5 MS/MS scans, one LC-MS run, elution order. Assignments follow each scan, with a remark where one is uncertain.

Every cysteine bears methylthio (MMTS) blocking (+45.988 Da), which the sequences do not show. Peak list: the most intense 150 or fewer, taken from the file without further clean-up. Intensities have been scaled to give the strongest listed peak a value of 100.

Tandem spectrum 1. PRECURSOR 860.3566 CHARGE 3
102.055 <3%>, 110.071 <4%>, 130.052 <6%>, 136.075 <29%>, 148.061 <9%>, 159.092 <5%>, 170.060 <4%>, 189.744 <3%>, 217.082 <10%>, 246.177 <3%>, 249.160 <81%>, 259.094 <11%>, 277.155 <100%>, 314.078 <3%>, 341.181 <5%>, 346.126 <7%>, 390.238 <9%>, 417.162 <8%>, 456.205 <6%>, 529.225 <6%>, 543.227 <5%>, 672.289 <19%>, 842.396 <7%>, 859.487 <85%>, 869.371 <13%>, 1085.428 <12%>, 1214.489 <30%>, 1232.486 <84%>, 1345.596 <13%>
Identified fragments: y3 390.24, b2 259.09, b10 1214.49, a1 102.06
Peptide call: EEEDKPEIEDVGSDEEEDDKDK
Match confidence: 50%

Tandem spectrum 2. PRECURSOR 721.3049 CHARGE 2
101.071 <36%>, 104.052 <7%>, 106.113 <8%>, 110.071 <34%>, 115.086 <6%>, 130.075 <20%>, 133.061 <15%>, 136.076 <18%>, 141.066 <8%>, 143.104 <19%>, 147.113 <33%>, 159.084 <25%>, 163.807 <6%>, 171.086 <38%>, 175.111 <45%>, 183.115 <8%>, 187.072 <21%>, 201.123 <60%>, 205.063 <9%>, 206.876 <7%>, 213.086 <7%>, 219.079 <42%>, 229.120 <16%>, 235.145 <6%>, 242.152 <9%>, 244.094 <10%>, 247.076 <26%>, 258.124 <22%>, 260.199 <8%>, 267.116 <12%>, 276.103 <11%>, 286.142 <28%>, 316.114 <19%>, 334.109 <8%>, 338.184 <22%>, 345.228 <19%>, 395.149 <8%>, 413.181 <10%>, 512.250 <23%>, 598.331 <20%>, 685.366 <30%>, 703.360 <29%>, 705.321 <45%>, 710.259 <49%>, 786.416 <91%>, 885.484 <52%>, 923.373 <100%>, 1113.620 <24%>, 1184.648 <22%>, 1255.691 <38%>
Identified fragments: none made
Peptide call: not identified

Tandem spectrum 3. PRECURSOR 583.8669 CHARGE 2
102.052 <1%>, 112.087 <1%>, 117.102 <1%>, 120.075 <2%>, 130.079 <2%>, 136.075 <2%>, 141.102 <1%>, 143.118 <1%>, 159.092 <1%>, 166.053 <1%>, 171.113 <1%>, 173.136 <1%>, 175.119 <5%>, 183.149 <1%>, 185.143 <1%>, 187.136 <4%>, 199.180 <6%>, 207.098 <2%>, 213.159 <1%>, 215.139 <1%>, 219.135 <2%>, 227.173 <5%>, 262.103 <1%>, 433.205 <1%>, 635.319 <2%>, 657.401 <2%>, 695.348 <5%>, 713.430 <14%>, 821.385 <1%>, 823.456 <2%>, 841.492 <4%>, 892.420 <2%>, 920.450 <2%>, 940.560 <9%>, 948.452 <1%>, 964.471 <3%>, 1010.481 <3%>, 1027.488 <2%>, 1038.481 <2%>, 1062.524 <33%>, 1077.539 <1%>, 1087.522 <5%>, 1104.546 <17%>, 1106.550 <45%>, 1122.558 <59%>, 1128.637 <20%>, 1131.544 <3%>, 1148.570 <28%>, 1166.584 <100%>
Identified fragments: y1 175.12, y6 713.43, y7 841.49, y8 940.56, b2 227.17, a2 199.18, imm R-NH3 112.09
Peptide call: IIVQPQTVLR
Match confidence: 70%

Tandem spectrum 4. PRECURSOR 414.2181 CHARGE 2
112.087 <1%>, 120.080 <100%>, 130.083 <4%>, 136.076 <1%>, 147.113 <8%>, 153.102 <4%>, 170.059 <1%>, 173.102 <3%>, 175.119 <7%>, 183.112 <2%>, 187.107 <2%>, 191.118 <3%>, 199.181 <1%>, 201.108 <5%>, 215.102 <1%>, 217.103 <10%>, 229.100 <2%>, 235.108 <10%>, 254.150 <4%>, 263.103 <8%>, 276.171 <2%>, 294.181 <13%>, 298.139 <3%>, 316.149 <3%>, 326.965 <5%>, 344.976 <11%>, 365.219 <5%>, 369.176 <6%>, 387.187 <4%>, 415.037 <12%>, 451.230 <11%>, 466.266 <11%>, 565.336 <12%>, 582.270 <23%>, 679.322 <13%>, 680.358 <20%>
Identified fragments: y1 147.11, y2 294.18, y3 365.22, y4 466.27, b2 215.10, y2-H2O 276.17, a2 187.11, imm F 120.08
Peptide call: DVFTAFK
Match confidence: 85%
Calculated mass: 826.4225 Da | Error: -1.0 ppm | Explained intensity: 43% | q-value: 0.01 | Order not shown by the fragments: D1-V2

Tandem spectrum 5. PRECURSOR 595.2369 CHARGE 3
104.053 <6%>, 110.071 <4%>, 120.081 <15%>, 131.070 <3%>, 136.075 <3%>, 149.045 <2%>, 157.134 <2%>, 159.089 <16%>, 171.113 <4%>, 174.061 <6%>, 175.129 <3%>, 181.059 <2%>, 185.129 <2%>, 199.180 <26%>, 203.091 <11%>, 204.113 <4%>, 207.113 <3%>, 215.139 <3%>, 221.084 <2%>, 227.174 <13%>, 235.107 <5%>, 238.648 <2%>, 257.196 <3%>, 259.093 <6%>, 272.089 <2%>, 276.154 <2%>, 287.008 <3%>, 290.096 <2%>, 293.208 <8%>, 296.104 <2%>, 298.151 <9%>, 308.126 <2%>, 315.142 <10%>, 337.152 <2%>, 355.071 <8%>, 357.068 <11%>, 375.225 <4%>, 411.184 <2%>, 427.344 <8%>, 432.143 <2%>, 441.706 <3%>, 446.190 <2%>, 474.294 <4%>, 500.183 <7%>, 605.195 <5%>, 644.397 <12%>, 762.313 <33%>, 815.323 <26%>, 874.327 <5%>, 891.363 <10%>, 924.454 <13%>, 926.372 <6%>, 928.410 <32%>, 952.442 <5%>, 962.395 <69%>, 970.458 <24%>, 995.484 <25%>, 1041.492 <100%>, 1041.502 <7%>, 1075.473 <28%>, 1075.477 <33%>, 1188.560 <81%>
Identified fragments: none made
Peptide call: unidentified

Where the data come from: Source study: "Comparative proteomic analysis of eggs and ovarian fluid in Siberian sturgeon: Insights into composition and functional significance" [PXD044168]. The sample was prepared from Acipenser baerii. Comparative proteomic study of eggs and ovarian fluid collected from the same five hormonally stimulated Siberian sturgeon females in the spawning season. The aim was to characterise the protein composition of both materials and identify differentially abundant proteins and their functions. The proteins had been digested by trypsin. Analysis was carried out on Orbitrap Exploris 480.